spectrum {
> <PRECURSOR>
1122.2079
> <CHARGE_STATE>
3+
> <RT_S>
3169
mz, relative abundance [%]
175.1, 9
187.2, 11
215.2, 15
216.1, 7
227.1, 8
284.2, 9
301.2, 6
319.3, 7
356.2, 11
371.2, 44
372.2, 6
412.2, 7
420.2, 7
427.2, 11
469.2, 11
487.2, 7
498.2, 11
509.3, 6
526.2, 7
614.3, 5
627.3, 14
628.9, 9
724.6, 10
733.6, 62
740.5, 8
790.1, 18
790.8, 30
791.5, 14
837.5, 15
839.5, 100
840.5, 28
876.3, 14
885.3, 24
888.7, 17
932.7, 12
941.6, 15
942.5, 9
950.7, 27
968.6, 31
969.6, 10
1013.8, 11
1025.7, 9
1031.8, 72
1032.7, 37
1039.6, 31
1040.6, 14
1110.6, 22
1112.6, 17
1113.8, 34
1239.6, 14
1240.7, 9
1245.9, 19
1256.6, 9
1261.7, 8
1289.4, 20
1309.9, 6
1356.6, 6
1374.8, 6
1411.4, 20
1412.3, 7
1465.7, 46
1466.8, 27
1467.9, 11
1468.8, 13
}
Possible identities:
* LTSQGGPFSSQASGHSGSLLPEEAAEPQQDPVR (confidence 99%)
Mass error: +1.5 ppm
Explained intensity: 58%
Backbone bonds with an ion: 16 of 32
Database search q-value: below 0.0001
Source protein: Pericentrin (Pcnt, P48725)
Taxon: Mus musculus
Observed mass: 3363.602 Da
Order not shown by the fragments: L1-T2, S3-G5, P7-F8, S10-S18, P21-E22, P27-Q28, Q29-D30, P31-V32
Peak annotations: 175.1: y1 | 371.2: y3 | 614.3: y5 | 839.5: y7 | 420.2: y7^2 | 968.6: y8 | 1039.6: y9 | 1110.6: y10 | 1239.6: y11 | 1465.7: y13 | 733.6: y13^2 | 790.1: y14^2 | 1245.9: y24^2 | 1289.4: y25^2 | 1411.4: y27^2 | 215.2: b2 | 487.2: b5 | 837.5: b18^2 | 950.7: b20^2 | 284.2: b3-H2O | 412.2: b4-H2O | 526.2: b6-H2O | 187.2: a2 | 469.2: b5-H2O or y4-NH3 | 941.6: b20-H2O^2 or y27^3 | 372.2: y3 M+1 | 840.5: y7 M+1 | 969.6: y8 M+1 | 1040.6: y9 M+1 | 1240.7: y11 M+1 | 1466.8: y13 M+1

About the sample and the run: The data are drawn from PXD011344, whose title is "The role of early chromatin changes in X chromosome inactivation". Derived from Mus musculus. The study examines the order of chromatin and transcription changes during X chromosome loss of activity, induced by doxycycline-driven Xist expression in female mouse embryonic stem cells. To find HDAC3 interaction partners, anti-FLAG immunoprecipitations from endogenously 3xFLAG-tagged HDAC3 cells were compared with untagged parental cells by label-free mass spectrometry, in five replicates each. The sample: strain: TX1072 female embryonic stem cell line or derived clone; material: embryonic stem cell nuclear extract; extract: anti-FLAG immunoprecipitation, on-bead digest. Digestion of the proteins employed trypsin. The spectra come from Orbitrap Fusion, and fragmentation was by HCD. Fragments were measured at unit resolution, so match them within 0.5 m/z.